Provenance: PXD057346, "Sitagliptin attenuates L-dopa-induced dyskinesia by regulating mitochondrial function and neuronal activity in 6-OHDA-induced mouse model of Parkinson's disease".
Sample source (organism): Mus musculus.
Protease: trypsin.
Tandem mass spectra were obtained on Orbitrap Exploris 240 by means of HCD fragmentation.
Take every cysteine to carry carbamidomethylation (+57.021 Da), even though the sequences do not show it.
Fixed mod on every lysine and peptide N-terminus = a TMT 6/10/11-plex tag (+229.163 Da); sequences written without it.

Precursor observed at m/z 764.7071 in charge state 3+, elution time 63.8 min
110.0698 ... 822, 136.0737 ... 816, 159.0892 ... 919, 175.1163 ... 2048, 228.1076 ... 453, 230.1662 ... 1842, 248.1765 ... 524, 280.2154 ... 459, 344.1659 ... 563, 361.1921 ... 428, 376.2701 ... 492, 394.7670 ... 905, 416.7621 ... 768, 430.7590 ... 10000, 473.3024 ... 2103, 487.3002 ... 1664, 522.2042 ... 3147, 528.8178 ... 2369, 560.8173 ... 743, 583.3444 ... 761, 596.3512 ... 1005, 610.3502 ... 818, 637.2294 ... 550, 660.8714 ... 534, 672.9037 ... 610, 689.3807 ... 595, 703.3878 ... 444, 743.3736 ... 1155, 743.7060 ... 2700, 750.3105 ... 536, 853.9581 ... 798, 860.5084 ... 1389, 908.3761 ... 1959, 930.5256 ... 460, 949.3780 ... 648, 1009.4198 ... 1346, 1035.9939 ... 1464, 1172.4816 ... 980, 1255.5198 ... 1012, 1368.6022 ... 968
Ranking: none found